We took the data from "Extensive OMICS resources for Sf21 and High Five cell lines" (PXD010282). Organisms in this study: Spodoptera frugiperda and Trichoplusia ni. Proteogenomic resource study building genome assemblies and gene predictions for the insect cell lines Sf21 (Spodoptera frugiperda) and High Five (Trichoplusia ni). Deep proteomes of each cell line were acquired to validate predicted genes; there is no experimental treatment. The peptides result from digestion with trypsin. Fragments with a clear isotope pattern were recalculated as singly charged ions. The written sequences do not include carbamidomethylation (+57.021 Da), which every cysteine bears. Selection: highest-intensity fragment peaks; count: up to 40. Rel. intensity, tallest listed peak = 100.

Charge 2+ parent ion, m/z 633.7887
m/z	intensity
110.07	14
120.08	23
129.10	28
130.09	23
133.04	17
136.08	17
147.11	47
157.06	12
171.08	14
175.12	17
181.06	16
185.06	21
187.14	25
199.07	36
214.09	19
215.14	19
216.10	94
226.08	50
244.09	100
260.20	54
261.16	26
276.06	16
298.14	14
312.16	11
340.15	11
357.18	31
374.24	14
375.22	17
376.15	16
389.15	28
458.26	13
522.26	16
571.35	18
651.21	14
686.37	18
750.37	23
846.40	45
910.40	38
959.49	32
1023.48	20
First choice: NELCDLM[Oxidation]DIK (prob. 0.99)
Modifications: oxidation on M7
Elemental formula: C51H87N13O20S2
Precursor mass error: -0.3 ppm
Bonds covered: 7 of 9
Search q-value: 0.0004
Protein's organism: Spodoptera frugiperda
Residues the ladder does not order: N1-E2, D5-L6
Peak annotations: {"129.10": "y1-H2O+", "130.09": "y1-NH3+", "133.04": "immonium C(cam)", "147.11": "y1+", "216.10": "a2+", "226.08": "b2-H2O+", "244.09": "b2+", "260.20": "y2+", "276.06": "internal CD", "340.15": "b3-NH3+", "357.18": "b3+", "375.22": "y3+", "376.15": "internal DLM[Oxidation]", "389.15": "internal LCD", "458.26": "y4-CH4SO+", "522.26": "y4+", "571.35": "y5-CH4SO+", "686.37": "y6-CH4SO+", "750.37": "y6+", "846.40": "y7-CH4SO+", "910.40": "y7+", "959.49": "y8-CH4SO+", "1023.48": "y8+"}